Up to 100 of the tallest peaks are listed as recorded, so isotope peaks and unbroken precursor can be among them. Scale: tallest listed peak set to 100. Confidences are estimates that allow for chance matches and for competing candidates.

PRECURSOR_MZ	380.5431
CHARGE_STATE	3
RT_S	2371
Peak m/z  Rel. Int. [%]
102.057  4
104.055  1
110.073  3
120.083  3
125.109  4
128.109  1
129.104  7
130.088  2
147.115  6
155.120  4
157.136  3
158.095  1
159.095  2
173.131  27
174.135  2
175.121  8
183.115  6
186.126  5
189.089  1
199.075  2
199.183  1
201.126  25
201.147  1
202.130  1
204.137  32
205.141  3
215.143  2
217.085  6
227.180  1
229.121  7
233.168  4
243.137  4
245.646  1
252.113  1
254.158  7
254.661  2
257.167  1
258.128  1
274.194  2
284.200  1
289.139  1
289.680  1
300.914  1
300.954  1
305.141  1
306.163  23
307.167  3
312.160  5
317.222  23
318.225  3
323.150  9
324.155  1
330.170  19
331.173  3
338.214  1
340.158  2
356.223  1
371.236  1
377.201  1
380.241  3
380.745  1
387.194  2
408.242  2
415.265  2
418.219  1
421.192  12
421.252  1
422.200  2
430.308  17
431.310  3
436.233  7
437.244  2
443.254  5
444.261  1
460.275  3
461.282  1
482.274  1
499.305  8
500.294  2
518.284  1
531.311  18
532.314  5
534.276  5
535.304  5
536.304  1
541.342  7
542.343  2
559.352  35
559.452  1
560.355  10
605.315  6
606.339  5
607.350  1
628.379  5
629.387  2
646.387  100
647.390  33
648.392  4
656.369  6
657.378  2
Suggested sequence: ANHIVALDMR (0.99)
Calculated monoisotopic mass: 1138.5917 Da | Error: +13.8 ppm | Explained intensity: 16% | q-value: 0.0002 | Measured neutral mass: 1138.607 Da | Order not fixed by the main ion series: A1-H3
Identified fragments: y1 175.12, y2 306.16, y3 421.19, y4 534.28, y5 605.32, b3 323.15, b4 436.23, b5 535.30, b6 606.34, y2-NH3 289.14, b3-H2O 305.14, b5-NH3 518.28, a2 158.10, a4 408.24, imm. M 104.06, imm. H 110.07, y2 iso1 307.17, b3 iso1 324.16, y3 iso1 422.20, b5 iso1 536.30

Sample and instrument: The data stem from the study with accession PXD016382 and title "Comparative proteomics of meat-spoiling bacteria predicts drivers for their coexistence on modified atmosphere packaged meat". enzyme=trypsin. Note that the data were acquired on Q Exactive HF-X with HCD fragmentation.